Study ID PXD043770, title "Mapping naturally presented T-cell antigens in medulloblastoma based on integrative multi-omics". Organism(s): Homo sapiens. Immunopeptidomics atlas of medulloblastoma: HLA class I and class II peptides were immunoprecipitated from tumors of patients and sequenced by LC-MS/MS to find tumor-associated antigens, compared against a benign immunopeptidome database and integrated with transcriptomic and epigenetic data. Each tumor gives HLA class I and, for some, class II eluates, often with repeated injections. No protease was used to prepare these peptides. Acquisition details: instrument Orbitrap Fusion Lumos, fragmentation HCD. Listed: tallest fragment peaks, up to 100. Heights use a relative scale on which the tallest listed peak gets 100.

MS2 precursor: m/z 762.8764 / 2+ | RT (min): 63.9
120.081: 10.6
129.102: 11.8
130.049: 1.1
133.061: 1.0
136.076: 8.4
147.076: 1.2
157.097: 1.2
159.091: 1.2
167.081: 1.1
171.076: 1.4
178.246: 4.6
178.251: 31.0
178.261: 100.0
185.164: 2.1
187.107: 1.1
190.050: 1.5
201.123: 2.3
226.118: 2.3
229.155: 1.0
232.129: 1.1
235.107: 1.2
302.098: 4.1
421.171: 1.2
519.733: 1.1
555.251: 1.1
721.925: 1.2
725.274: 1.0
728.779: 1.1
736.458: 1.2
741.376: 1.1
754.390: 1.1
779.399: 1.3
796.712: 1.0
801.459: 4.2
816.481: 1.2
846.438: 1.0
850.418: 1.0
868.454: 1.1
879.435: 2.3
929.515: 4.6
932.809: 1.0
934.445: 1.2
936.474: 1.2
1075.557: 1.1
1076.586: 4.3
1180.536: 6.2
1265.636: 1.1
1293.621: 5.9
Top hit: ADDFFQGTRAALVGG
Confidence: 99%
Modifications: none
Molecular formula: C67H101N19O22
Calculated mass: 1523.7369 Da
Error: +0.9 ppm
Explained intensity: 18%
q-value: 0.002
Measured neutral mass: 1523.738 Da
Order not fixed by the main ion series: A1-D3, G7-R9
Peak labels: 120.081 (imm. F), 133.061 (y(2)), 232.129 (y(3)), 302.098 (b(3)), 519.733 (b(9)^2+), 555.251 (b(10)^2+), 801.459 (y(9)), 929.515 (y(10)), 1076.586 (y(11)), 1180.536 (b(11)), 1293.621 (b(12))